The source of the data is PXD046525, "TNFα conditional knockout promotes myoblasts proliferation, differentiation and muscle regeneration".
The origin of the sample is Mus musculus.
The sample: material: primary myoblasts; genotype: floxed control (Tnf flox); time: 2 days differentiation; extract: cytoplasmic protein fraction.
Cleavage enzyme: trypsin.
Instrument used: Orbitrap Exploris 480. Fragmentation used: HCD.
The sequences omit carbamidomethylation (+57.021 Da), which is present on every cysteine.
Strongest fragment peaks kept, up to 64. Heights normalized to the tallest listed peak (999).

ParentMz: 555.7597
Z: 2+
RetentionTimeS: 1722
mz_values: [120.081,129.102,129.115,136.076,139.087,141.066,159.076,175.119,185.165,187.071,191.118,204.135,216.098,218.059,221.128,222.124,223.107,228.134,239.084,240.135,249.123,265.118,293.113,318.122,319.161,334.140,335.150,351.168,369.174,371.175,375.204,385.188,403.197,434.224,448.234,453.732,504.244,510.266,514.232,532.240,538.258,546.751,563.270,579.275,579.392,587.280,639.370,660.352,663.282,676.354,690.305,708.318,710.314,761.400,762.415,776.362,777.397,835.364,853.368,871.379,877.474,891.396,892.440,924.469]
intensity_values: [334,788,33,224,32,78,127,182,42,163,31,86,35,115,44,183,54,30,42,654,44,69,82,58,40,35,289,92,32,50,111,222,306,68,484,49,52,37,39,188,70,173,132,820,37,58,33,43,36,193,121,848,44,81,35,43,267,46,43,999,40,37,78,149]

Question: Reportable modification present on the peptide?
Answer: Yes, it has cyclisation to pyroglutamate on the N-terminus.

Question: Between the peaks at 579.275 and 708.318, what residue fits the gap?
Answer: The two peaks differ by 129.043; this matches glutamate (E), residue mass 129.043.

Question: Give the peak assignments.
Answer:
175.119  y(1)+
335.150  y(2)+
448.234  y(3)+
579.275  y(4)+
708.318  y(5)+
871.379  y(6)+
240.135  b(2)+
403.197  b(3)+
532.240  b(4)+
663.282  b(5)+
776.362  b(6)+
318.122  y(2)-NH3+
690.305  y(5)-H2O+
853.368  y(6)-H2O+
222.124  b(2)-H2O+
223.107  b(2)-NH3+
385.188  b(3)-H2O+
514.232  b(4)-H2O+
375.204  a(3)+
504.244  a(4)+
546.751  precursor-H2O++
265.118  YE-CO internal
293.113  YE internal
129.115  immonium R
136.076  immonium Y

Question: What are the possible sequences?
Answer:
1) (-17.03)-QKYEMLCR [99%]
Probably co-isolated: GEFTIETEGK (2+), giving b(2)+ 187.071, y(2)+ 204.135, b(3)+ 334.140, y(4)+ 434.224, y(5)+ 563.270, y(6)+ 676.354, y(7)+ 777.397, y(8)+ 924.469